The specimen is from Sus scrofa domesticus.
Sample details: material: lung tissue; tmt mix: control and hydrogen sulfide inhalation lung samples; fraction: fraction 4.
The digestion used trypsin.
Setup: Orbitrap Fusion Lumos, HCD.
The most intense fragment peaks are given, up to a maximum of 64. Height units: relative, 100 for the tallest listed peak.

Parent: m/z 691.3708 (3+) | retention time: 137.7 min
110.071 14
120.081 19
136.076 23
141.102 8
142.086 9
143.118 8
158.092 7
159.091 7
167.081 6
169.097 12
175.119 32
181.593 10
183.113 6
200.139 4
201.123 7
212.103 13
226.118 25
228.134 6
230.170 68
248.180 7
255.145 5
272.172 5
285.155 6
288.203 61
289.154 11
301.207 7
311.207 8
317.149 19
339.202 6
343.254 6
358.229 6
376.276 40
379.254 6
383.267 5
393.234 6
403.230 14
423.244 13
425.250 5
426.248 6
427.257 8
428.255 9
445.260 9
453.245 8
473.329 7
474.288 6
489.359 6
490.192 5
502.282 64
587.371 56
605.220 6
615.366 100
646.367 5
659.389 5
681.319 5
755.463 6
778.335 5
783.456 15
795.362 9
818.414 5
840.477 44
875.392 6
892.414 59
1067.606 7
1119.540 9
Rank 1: (tmt)-AGSGIPAGINIPNYDDLR
ID confidence: 99%
Alternative assignments: none close
PTMs: a TMT 6/10/11-plex tag on the N-terminus | Elemental formula: C88[13C]4H147N24[15N]O29 | Monoisotopic mass: 2071.0901 Da | Precursor error: +0.2 ppm | Backbone bonds with an ion: 15 of 17 | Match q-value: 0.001 | Specificity: one end was not made by the enzyme | Order taken from the database: P6-A7, Y14-D15
Peak annotations:
Imm-Y 136.076
internal PA-CO 141.102
y1-NH3 158.092
internal PA 169.097
y1 175.119
internal IN-CO 200.139
internal PN 212.103
internal PAG 226.118
internal IN 228.134
whole tag 230.170
internal GIN 285.155
y2 288.203
b1 301.207
internal GIPA 339.202
b2 358.229
y3 403.230
b3 445.260
internal PAGIN 453.245
a4 474.288
internal PNYD 490.192
b4 502.282
a5 587.371
internal PNYDD 605.220
b5 615.366
y5 681.319
a7 755.463
y6-NH3 778.335
b7 783.456
y6 795.362
b8 840.477
y7-NH3 875.392
y7 892.414
b10 1067.606
y9 1119.540